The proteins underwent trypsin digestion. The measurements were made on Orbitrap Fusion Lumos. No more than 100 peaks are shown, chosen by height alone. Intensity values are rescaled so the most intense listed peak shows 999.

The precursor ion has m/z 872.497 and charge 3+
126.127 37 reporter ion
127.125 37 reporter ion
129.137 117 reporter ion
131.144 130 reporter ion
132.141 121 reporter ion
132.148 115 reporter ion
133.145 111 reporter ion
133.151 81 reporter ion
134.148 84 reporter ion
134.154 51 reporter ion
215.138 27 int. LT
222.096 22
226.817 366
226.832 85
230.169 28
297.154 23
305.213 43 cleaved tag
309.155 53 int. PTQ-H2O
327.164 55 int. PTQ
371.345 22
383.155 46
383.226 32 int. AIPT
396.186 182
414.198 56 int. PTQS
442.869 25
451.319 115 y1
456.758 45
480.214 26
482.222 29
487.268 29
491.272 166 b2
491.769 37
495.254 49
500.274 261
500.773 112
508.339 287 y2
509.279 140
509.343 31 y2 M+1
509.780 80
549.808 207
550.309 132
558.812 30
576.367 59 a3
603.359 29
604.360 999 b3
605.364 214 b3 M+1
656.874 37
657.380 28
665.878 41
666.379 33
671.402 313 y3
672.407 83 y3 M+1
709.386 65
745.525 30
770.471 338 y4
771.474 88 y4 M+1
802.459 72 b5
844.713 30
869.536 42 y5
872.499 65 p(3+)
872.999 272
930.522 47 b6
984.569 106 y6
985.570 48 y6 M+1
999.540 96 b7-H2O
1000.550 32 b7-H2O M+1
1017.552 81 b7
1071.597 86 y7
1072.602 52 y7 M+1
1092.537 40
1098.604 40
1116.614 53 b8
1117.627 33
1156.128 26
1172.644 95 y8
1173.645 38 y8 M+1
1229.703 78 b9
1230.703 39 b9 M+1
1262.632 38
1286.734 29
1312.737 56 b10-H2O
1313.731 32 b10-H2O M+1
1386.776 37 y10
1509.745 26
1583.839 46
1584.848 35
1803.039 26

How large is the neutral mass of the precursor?
Result 2614.469 Da; calc: (m/z − 1.00728) × 3.

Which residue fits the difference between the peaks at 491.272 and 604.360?
The spacing of 113.088 matches leucine or isoleucine (L/I), whose residue mass is 113.084.

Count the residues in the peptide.
Number of residues: 19.

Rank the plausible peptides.
[TMTpro]-DAIPTQSVLTITSN[Deamidated]VVYGK[TMTpro]
Est. probability: 0.98

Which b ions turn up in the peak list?
b2, b3, b5, b6, b7, b8 and b9.

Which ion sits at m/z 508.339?
The signal at m/z 508.339 is annotated y2: the last 2 residues (GK), charge 1+.

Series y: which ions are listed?
y1, y2, y3, y4, y5, y6, y7, y8 and y10.